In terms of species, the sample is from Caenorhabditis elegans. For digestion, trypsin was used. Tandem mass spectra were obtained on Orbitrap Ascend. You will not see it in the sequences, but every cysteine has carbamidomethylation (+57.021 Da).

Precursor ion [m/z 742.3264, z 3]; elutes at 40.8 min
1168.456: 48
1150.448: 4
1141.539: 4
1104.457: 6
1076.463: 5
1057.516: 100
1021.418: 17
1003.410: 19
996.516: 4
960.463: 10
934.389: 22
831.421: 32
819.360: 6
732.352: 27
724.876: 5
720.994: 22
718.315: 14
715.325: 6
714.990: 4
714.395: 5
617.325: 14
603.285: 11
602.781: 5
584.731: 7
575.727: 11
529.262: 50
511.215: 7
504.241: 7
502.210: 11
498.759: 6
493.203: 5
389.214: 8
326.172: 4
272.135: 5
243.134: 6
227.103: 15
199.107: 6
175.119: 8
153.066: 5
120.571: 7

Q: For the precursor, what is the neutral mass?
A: Using (m/z − 1.00728) × 3, the mass is 2223.957 Da.

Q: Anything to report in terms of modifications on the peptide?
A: Yes, it carries oxidation on M10.

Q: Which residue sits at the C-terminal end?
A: The residue is arginine (R).

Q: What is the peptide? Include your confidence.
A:
* DRPYADTDSM[+15.9949]PEVDLDVDR, probability 0.99

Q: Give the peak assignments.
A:
175.119 → y1
199.107 → int(PE-CO)
227.103 → int(PE)
272.135 → b2
326.172 → int(PEV)
389.214 → y3
502.210 → b9-H2O^2+
504.241 → y4
511.215 → b9^2+
529.262 → y9^2+
575.727 → b10-H2O^2+
584.731 → b10^2+
602.781 → y10^2+
603.285 → b5
617.325 → y5
715.325 → y6-NH3
718.315 → b6
720.994 → p-CH4SO^3+
732.352 → y6
819.360 → b7
831.421 → y7
934.389 → b8
960.463 → y8
1003.410 → b9-H2O
1021.418 → b9
1057.516 → y9
1104.457 → b10-CH4SO
1150.448 → b10-H2O
1168.456 → b10

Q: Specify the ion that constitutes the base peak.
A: That peak, m/z 1057.516, is y9: the last 9 residues (PEVDLDVDR), charge 1+.